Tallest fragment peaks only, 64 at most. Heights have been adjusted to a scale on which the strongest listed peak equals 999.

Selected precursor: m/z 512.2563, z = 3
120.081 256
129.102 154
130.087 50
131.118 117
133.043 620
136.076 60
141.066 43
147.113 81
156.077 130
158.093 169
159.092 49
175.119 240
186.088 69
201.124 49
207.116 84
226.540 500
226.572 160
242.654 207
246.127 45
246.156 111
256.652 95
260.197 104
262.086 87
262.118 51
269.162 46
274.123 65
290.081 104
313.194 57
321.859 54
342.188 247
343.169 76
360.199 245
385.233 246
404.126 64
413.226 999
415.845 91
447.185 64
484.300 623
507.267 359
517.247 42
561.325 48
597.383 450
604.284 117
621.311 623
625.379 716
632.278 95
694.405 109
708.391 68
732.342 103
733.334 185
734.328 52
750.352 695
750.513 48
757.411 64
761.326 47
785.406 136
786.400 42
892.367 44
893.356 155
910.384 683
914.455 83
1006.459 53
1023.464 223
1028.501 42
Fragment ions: y1 +R at 175.119; y2 +A at 246.156; y3 +N at 360.199; y4 +F at 507.267; y5 +N at 621.311; y6 +E at 750.352; y7 +C(+57.02) at 910.384; y8 +L at 1023.464; b3 +RGQ at 342.188; b4 +A at 413.226; b4^2 at 207.116; b5^2 +V at 256.652; b6 +L at 625.379; b6^2 at 313.194; b7 +C(+57.02) at 785.406; b8 +E at 914.455; b9 +N at 1028.501; y1-NH3 at 158.093; y3-NH3 at 343.169; y5-NH3 at 604.284; y6-H2O at 732.342; y6-NH3 at 733.334; y7-H2O at 892.367; y7-NH3 at 893.356; y7-NH3^2 at 447.185; a4 at 385.233; a6 at 597.383; a7 at 757.411; internal-GQ at 186.088; internal-LC(+57.02)-CO at 246.127; internal-C(+57.02)E-CO at 262.086; internal-NF at 262.118; internal-LC(+57.02) at 274.123; internal-C(+57.02)E at 290.081; internal-C(+57.02)EN at 404.126; imm(F) at 120.081; imm(C(cam)) at 133.043
Interpretation: RGQAVLC(+57.02)ENFNAR, probability 0.99
Elemental formula: C63H103N23O20S; Monoisotopic mass: 1533.7470 Da; Precursor error: +0.0 ppm; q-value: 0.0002

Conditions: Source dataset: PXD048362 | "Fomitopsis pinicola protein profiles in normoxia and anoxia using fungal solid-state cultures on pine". In terms of species, the sample is from Fomitopsis pinicola. Digestion enzyme: trypsin. Acquisition instrument: Orbitrap Exploris 480.